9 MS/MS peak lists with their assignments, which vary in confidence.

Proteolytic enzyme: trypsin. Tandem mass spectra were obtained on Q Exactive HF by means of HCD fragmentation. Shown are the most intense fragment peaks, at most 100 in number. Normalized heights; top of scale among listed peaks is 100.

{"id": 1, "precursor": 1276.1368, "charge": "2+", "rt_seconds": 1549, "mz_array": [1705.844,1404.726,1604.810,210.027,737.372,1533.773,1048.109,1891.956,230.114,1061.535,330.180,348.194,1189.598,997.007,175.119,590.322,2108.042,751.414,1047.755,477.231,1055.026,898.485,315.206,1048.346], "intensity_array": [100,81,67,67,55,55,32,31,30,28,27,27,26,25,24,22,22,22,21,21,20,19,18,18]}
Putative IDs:
1. AASLTN[Deamidated]TSVTAEKSQYFNTFTLR	fairly confident
Calculated mass: 2550.2602 Da; Order taken from the database: A1-S3, L4-T5, S8-V9, K13-S14, N18-L22
Matched peaks: [(175.119, "y1"), (230.114, "b3"), (751.414, "y6"), (898.485, "y7"), (997.007, "y17 2+"), (1061.535, "y8"), (1189.598, "y9"), (1404.726, "y11"), (1533.773, "y12"), (1604.810, "y13"), (1705.844, "y14"), (1891.956, "y16"), (2108.042, "y18")]

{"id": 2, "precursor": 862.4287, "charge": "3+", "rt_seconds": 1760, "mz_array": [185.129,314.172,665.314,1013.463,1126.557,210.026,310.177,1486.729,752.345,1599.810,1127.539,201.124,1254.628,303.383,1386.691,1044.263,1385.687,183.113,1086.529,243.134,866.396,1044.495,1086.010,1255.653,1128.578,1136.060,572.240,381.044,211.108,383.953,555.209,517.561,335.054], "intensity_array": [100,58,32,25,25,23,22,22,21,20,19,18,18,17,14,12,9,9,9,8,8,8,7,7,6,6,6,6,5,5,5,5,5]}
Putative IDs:
1. ALEVGNADDVLTMKIFNSPEEYK selected as M+2	fairly confident
2. ALEVGN[Deamidated]ADDVLTMKIFNSPEEYK selected as M+1	doubtful
The 1 Da shift has two readings: isotope or deamidation.
Calculated mass: 2582.2574 Da; Order taken from the database: A1-L2, G5-V10, P19-E21, Y22-K23
Matched peaks (first sequence): [(185.129, "b2"), (211.108, "y3-H2O 2+"), (243.134, "int LE"), (310.177, "y2"), (314.172, "b3"), (665.314, "y5"), (752.345, "y6"), (866.396, "y7"), (1013.463, "y8"), (1086.010, "y19 2+"), (1126.557, "y9"), (1254.628, "y10"), (1385.687, "y11"), (1386.691, "y11 isotope"), (1486.729, "y12"), (1599.810, "y13")]

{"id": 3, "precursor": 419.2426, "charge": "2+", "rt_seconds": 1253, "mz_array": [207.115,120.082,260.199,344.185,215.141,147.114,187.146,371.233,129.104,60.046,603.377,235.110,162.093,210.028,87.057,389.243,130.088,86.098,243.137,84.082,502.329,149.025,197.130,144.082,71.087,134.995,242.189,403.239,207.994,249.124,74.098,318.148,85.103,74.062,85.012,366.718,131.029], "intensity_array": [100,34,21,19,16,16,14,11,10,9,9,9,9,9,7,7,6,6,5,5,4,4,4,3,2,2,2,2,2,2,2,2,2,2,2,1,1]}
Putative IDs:
1. SFTIEIK	fairly confident
Calculated mass: 836.4644 Da; Order taken from the database: S1-F2
Matched peaks: [(60.046, "a1"), (74.062, "immonium T"), (84.082, "immonium K-NH3"), (86.098, "immonium L/I"), (120.082, "immonium F"), (129.104, "y1-H2O"), (130.088, "y1-NH3"), (147.114, "y1"), (187.146, "int TI-CO"), (197.130, "int TI-H2O"), (207.115, "a2"), (215.141, "int TI"), (235.110, "b2"), (242.189, "y2-H2O"), (243.137, "int IE"), (249.124, "int FT"), (260.199, "y2"), (318.148, "b3-H2O"), (344.185, "int TIE"), (366.718, "y6-H2O 2+"), (371.233, "y3-H2O"), (389.243, "y3"), (502.329, "y4"), (603.377, "y5")]

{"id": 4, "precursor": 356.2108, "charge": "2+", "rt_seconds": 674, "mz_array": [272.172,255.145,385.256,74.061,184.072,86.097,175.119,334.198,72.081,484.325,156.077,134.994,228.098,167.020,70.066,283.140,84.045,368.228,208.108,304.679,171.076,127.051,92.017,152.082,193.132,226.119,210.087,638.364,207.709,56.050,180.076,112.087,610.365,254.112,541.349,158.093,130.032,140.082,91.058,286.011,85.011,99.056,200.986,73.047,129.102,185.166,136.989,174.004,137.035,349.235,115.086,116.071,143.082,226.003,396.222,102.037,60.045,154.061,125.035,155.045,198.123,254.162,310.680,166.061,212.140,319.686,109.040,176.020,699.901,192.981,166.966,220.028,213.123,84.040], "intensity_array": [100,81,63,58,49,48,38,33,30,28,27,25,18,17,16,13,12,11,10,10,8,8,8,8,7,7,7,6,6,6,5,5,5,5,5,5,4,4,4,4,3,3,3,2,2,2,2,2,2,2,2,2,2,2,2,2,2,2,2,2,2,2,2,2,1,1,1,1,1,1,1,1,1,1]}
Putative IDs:
1. TS[Dehydrated]GVLPR	tentative
2. T[Dehydrated]SGVLPR	doubtful
The fragments leave the site open.
Matched peaks (first sequence): [(70.066, "immonium P"), (72.081, "immonium V"), (74.061, "a1"), (86.097, "immonium L/I"), (99.056, "int S[Dehydrated]G-CO"), (109.040, "int S[Dehydrated]G-H2O"), (112.087, "immonium R-NH3"), (127.051, "int S[Dehydrated]G"), (143.082, "a2"), (158.093, "y1-NH3"), (171.076, "b2"), (175.119, "y1"), (208.108, "int S[Dehydrated]GV-H2O"), (210.087, "b3-H2O"), (226.119, "int S[Dehydrated]GV"), (228.098, "b3"), (254.162, "y2-H2O"), (255.145, "y2-NH3"), (272.172, "y2"), (368.228, "y3-NH3"), (385.256, "y3"), (484.325, "y4"), (541.349, "y5"), (610.365, "y6")]

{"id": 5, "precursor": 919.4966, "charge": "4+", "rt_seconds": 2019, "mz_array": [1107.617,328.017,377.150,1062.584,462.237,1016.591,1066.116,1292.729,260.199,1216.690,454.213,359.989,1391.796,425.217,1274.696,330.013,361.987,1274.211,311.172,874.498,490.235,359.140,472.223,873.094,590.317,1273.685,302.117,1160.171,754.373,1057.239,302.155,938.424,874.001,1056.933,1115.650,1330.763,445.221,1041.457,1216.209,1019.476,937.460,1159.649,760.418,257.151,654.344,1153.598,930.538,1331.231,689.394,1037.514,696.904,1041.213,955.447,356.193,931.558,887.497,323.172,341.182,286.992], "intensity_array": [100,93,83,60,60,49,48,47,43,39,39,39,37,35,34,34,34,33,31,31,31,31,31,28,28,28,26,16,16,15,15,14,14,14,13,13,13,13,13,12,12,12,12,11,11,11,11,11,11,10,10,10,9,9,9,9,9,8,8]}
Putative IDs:
1. STMGLPVNNTLDNSVVTALNQIVGKPHLAVNTDLK selected as M+1	leaning
2. STMGLPVNNTLDN[Deamidated]SVVTALNQIVGKPHLAVNTDLK	doubtful
The 1 Da shift has two readings: isotope or deamidation.
Matched peaks (first sequence): [(260.199, "y2"), (302.117, "b3-H2O"), (302.155, "int MGL"), (311.172, "int PVN"), (356.193, "int LNQ"), (359.140, "b4-H2O"), (377.150, "b4"), (425.217, "int PVNN"), (462.237, "a5"), (472.223, "b5-H2O"), (490.235, "b5"), (590.317, "y5"), (689.394, "y6"), (760.418, "y7"), (874.001, "y16 2+"), (874.498, "y16 2+ isotope"), (930.538, "y17 2+"), (1016.591, "y19 2+"), (1066.116, "y20 2+"), (1107.617, "y10"), (1115.650, "y21 2+"), (1216.209, "y23 2+"), (1273.685, "y24 2+"), (1274.696, "y12-H2O"), (1292.729, "y12"), (1391.796, "y13")]

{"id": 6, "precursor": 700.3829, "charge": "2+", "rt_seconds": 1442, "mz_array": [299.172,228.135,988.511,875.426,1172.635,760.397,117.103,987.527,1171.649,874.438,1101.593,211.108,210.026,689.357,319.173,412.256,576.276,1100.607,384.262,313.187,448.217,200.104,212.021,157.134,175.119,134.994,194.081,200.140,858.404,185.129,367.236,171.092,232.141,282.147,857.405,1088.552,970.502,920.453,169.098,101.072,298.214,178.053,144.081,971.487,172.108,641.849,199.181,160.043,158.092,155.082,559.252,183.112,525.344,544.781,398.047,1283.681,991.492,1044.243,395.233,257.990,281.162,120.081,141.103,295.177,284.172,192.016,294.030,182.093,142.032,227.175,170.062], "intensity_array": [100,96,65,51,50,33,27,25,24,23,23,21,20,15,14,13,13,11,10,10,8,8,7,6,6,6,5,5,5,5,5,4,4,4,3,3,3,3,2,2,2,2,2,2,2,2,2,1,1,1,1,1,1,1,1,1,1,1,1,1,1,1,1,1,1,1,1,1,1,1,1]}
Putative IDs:
1. VQAIIN[Deamidated]ALQESGR	confident
Calculated mass: 1398.7467 Da; Order taken from the database: V1-Q2
Matched peaks: [(101.072, "immonium Q"), (157.134, "int AI-CO"), (158.092, "y1-NH3"), (172.108, "int QA-CO"), (175.119, "y1"), (185.129, "int AI"), (199.181, "int II-CO"), (200.104, "int QA"), (200.140, "a2"), (211.108, "b2-NH3"), (227.175, "int II"), (228.135, "b2"), (232.141, "y2"), (281.162, "b3-H2O"), (282.147, "b3-NH3"), (298.214, "int AII"), (299.172, "b3"), (313.187, "int QAI"), (319.173, "y3"), (384.262, "a4"), (395.233, "b4-NH3"), (412.256, "b4"), (448.217, "y4"), (525.344, "b5"), (559.252, "y5-NH3"), (576.276, "y5"), (641.849, "y12-H2O 2+"), (689.357, "y6"), (760.397, "y7"), (857.405, "y8-H2O"), (858.404, "y8-NH3"), (875.426, "y8"), (970.502, "y9-H2O"), (971.487, "y9-NH3"), (988.511, "y9"), (1101.593, "y10"), (1172.635, "y11")]

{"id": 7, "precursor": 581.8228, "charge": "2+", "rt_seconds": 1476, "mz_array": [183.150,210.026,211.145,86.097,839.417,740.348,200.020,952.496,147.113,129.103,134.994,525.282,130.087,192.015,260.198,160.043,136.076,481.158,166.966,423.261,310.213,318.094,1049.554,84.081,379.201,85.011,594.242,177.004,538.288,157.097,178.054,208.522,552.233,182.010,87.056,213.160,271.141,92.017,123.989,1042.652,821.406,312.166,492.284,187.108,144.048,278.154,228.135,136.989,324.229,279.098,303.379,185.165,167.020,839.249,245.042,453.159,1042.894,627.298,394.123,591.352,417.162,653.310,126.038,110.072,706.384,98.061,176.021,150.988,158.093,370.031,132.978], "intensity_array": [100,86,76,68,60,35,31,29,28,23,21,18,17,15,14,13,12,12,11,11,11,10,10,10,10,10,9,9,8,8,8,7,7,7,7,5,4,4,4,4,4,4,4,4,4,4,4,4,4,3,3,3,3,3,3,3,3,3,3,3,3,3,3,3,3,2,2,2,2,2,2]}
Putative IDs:
1. IPLVSDDYLK	confident
Calculated mass: 1161.6281 Da; Order taken from the database: none
Matched peaks: [(84.081, "immonium K-NH3"), (86.097, "immonium L/I"), (129.103, "y1-H2O"), (130.087, "y1-NH3"), (136.076, "immonium Y"), (147.113, "y1"), (183.150, "a2"), (185.165, "int LV-CO"), (187.108, "int VS"), (211.145, "b2"), (213.160, "int LV"), (260.198, "y2"), (279.098, "int DY"), (310.213, "int PLV"), (318.094, "int SDD"), (324.229, "b3"), (394.123, "int DDY"), (417.162, "int VSDD"), (423.261, "y3"), (481.158, "int SDDY"), (525.282, "y9 2+"), (538.288, "y4"), (627.298, "int PLVSDD"), (653.310, "y5"), (740.348, "y6"), (821.406, "y7-H2O"), (839.417, "y7"), (952.496, "y8"), (1049.554, "y9")]

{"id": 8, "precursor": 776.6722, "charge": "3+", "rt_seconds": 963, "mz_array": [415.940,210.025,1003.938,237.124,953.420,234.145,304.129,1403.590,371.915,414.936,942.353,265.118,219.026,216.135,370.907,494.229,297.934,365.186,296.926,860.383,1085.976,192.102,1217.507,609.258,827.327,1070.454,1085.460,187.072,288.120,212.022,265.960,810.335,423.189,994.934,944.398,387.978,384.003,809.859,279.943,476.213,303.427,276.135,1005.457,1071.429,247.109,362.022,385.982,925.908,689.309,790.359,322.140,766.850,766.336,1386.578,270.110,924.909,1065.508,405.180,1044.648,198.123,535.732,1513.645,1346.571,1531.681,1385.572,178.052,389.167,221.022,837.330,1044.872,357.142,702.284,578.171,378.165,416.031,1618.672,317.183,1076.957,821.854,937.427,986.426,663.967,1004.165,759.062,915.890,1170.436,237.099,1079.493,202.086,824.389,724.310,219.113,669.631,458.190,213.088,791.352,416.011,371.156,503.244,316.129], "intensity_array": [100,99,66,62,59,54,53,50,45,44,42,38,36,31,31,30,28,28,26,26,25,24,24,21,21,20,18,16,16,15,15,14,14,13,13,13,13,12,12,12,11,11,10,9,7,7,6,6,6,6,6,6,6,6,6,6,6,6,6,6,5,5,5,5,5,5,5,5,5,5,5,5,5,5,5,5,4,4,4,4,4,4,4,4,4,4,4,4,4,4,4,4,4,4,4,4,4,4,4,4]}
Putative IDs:
1. GTYTGETSKGEFKDW[Dioxidation]DEMSK	fairly confident
Calculated mass: 2326.9900 Da; Order taken from the database: G1-T2, S19-K20
Matched peaks: [(187.072, "int GE"), (216.135, "y2-H2O"), (234.145, "y2"), (237.124, "int TY-CO"), (247.109, "int TY-H2O"), (265.118, "int TY"), (270.110, "int TGE-H2O"), (288.120, "int TGE"), (304.129, "b3-H2O"), (317.183, "int TSK"), (322.140, "b3"), (365.186, "y3"), (389.167, "int TGET"), (405.180, "b4-H2O"), (423.189, "b4"), (476.213, "y4-H2O"), (494.229, "y4"), (535.732, "y8 2+"), (578.171, "int DW[Dioxidation]DE"), (609.258, "b6"), (669.631, "y17 3+"), (702.284, "y11 2+"), (766.336, "y12 2+"), (809.859, "y13 2+"), (827.327, "y6"), (860.383, "b15 2+"), (915.890, "y15-H2O 2+"), (924.909, "y15 2+"), (942.353, "y7"), (944.398, "y16-H2O 2+"), (953.420, "y16 2+"), (994.934, "y17-H2O 2+"), (1003.938, "y17 2+"), (1070.454, "y8"), (1076.957, "y18-NH3 2+"), (1085.460, "y18 2+"), (1217.507, "y9"), (1346.571, "y10"), (1385.572, "y11-H2O"), (1386.578, "y11-NH3"), (1403.590, "y11"), (1513.645, "y12-H2O"), (1531.681, "y12")]

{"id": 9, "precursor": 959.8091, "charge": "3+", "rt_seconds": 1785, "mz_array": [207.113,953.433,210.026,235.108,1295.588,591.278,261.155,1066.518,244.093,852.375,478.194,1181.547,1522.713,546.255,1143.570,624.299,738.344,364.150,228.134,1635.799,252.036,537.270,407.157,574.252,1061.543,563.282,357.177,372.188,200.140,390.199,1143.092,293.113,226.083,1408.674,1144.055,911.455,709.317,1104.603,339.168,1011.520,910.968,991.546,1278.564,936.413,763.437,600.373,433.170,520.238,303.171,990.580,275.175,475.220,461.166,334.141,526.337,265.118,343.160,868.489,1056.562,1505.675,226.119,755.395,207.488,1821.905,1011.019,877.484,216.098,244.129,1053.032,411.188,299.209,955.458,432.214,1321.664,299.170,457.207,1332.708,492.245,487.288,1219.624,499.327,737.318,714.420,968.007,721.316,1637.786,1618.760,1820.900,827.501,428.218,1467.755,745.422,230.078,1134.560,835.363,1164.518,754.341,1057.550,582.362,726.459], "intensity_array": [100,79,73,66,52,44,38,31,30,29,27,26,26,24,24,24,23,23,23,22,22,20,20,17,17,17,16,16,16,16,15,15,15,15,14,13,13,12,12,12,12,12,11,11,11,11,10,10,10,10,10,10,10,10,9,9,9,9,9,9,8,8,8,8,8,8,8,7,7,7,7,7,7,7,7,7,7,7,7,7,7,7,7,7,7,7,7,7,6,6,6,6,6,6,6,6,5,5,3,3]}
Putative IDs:
1. AYENLYTSLGKLNINDITNNSFENK selected as M+2	confident
Calculated mass: 2874.4036 Da; Order taken from the database: A1-Y2, S8-L9, G10-K11, T18-N19, N24-K25
Matched peaks: [(200.140, "int NL-CO"), (207.113, "a2"), (216.098, "int TN"), (226.083, "int EN-H2O"), (228.134, "int NL"), (230.078, "int ND"), (235.108, "b2"), (244.093, "int EN"), (244.129, "y2-NH3"), (261.155, "y2"), (265.118, "int YT"), (293.113, "int YE"), (299.209, "int LGK"), (339.168, "int ENL-H2O"), (343.160, "int IND"), (357.177, "int ENL"), (364.150, "b3"), (372.188, "y3-H2O"), (390.199, "y3"), (407.157, "int YEN"), (457.207, "int NIND"), (461.166, "b4-NH3"), (478.194, "b4"), (492.245, "int NLYT"), (520.238, "y4-NH3"), (537.270, "y4"), (563.282, "a5"), (574.252, "b5-NH3"), (591.278, "b5"), (624.299, "y5"), (721.316, "y6-NH3"), (737.318, "b6-NH3"), (738.344, "y6"), (754.341, "b6"), (835.363, "y7-NH3"), (910.968, "y16 2+"), (936.413, "y8-NH3"), (953.433, "y8"), (1011.019, "y18 2+"), (1011.520, "y18 2+ isotope"), (1053.032, "y19-NH3 2+"), (1061.543, "y19 2+"), (1066.518, "y9"), (1134.560, "y20-NH3 2+"), (1164.518, "y10-NH3"), (1181.547, "y10"), (1278.564, "y11-NH3"), (1295.588, "y11"), (1408.674, "y12"), (1467.755, "b13"), (1505.675, "y13-NH3"), (1522.713, "y13"), (1618.760, "y14-NH3"), (1635.799, "y14"), (1820.900, "y16"), (1821.905, "y16 isotope")]